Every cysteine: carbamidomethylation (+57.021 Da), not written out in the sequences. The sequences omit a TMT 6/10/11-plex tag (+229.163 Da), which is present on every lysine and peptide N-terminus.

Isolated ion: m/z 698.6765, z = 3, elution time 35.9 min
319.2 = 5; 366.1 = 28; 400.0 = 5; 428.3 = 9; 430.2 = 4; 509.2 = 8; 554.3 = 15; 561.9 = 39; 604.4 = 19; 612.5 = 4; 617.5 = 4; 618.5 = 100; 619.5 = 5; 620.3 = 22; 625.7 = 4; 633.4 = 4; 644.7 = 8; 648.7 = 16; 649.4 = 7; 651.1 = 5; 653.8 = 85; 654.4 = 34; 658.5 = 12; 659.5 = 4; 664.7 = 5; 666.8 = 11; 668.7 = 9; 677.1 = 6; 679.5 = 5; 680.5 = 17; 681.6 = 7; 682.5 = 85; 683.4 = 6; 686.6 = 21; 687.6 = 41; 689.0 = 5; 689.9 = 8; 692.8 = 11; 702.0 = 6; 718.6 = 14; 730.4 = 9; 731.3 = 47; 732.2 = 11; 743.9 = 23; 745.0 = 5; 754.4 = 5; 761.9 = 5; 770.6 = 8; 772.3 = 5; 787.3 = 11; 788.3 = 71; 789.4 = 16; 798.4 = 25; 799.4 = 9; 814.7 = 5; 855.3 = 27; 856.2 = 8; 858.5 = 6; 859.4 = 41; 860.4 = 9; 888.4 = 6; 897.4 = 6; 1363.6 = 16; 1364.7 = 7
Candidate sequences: {"GPP(+15.99)GPM(+15.99)GPP(+15.99)GLAGP(+15.99)P(+15.99)GESGR": "45%", "GPP(+15.99)GP(+15.99)MGPP(+15.99)GLAGP(+15.99)P(+15.99)GESGR": "20%"}
The peaks do not settle the modification site.
Peak assignments for the first candidate:
319.2 = 5 y3; 366.1 = 28 y7^2+ or b2-18; 400.0 = 5 unknown; 428.3 = 9 b7^2+; 430.2 = 4 unknown; 509.2 = 8 unknown; 554.3 = 15 b4; 561.9 = 39 b10^2+; 604.4 = 19 unknown; 612.5 = 4 unknown; 617.5 = 4 unknown; 618.5 = 100 b11^2+; 619.5 = 5 unknown; 620.3 = 22 y13^2+; 625.7 = 4 unknown; 633.4 = 4 unknown; 644.7 = 8 unknown; 648.7 = 16 y14^2+; 649.4 = 7 unknown; 651.1 = 5 unknown; 653.8 = 85 b12^2+; 654.4 = 34 unknown; 658.5 = 12 unknown; 659.5 = 4 unknown; 664.7 = 5 unknown; 666.8 = 11 unknown; 668.7 = 9 unknown; 677.1 = 6 unknown; 679.5 = 5 unknown; 680.5 = 17 unknown; 681.6 = 7 unknown; 682.5 = 85 b13^2+; 683.4 = 6 unknown; 686.6 = 21 unknown; 687.6 = 41 unknown; 689.0 = 5 unknown; 689.9 = 8 unknown; 692.8 = 11 p-18^3+; 702.0 = 6 unknown; 718.6 = 14 unknown; 730.4 = 9 unknown; 731.3 = 47 y7; 732.2 = 11 y7 isotope; 743.9 = 23 unknown; 745.0 = 5 unknown; 754.4 = 5 unknown; 761.9 = 5 y16-18^2+; 770.6 = 8 unknown; 772.3 = 5 unknown; 787.3 = 11 unknown; 788.3 = 71 y8; 789.4 = 16 y8 isotope; 798.4 = 25 b6; 799.4 = 9 unknown; 814.7 = 5 unknown; 855.3 = 27 b7; 856.2 = 8 b7 isotope; 858.5 = 6 unknown; 859.4 = 41 y9; 860.4 = 9 y9 isotope; 888.4 = 6 b17^2+; 897.4 = 6 unknown; 1363.6 = 16 b13; 1364.7 = 7 b13 isotope

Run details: The biological source of the sample is Homo sapiens. Peptides were produced with trypsin as the protease. The measurements used Orbitrap Fusion as the mass spectrometer and CID for fragmentation. Fragments were measured at unit resolution, so match them within 0.5 m/z.